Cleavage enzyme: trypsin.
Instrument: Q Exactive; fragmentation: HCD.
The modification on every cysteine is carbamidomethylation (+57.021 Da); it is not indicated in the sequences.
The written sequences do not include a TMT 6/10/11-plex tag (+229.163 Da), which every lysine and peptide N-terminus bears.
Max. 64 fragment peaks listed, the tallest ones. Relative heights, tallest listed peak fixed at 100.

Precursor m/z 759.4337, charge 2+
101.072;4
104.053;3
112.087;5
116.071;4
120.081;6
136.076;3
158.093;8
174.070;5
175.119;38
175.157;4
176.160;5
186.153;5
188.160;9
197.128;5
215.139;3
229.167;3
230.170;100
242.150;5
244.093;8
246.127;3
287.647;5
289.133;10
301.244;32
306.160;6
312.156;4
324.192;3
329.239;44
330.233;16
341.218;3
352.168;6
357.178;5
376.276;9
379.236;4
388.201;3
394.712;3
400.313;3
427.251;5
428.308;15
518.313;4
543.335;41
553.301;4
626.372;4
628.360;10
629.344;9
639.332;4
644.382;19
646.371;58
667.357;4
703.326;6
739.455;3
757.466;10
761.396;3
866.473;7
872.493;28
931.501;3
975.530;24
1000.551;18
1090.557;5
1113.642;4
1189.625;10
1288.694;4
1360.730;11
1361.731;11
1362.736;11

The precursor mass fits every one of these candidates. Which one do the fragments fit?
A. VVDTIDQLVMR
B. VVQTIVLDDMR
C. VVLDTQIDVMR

Answer: A

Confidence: firm
Ion assignments: 175.119 y1; 306.160 y2; 518.313 y4; 646.371 y5; 761.396 y6; 975.530 y8; 1090.557 y9; 1189.625 y10; 329.239 b1; 428.308 b2; 543.335 b3; 644.382 b4; 757.466 b5; 872.493 b6; 1000.551 b7; 1113.642 b8; 158.093 y1-NH3; 289.133 y2-NH3; 388.201 y3-NH3; 629.344 y5-NH3; 626.372 b4-H2O; 739.455 b5-H2O; 301.244 a1; 400.313 a2; 197.128 internal-TI-H2O; 215.139 internal-TI; 242.150 internal-QL; 244.093 internal-DQ; 341.218 internal-QLV; 357.178 internal-IDQ; 101.072 immonium Q; 104.053 immonium M; 112.087 immonium R-NH3; 230.170 intact tag